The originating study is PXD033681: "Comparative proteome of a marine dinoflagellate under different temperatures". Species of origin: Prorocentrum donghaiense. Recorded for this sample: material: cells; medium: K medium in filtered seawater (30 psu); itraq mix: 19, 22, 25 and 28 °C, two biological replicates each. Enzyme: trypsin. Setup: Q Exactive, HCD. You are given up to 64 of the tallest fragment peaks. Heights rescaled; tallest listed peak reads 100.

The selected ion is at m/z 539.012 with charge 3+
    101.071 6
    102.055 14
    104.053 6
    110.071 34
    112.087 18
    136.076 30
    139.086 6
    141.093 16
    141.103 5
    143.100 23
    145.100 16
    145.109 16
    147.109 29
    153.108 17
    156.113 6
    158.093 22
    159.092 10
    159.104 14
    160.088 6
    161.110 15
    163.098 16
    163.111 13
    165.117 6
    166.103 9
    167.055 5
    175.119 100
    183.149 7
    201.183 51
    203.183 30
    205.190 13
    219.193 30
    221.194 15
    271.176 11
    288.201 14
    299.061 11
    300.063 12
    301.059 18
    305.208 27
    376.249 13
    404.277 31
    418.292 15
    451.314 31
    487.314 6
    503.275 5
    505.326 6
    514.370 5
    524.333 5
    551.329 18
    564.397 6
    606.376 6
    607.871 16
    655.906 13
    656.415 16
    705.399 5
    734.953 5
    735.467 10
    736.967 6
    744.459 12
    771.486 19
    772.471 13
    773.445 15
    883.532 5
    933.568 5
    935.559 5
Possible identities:
  [iTRAQ8plex]-VTPIRTEIIIR: high
Molecular formula: C66[13C]7H131N20[15N]O19
Monoisotopic mass: 1614.0135 Da
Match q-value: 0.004
Precursor neutral mass: 1614.014 Da
Assigned peaks:
- y1, 175.119
- y2, 288.201
- y4, 514.370
- y6, 744.459
- y10^2, 606.376
- b1, 404.277
- b2, 505.326
- b7^2, 551.329
- b8^2, 607.871
- y1-NH3, 158.093
- y2-NH3, 271.176
- y7-NH3, 883.532
- b2-H2O, 487.314
- b9-NH3^2, 655.906
- imm. E, 102.055
- imm. R-NH3, 112.087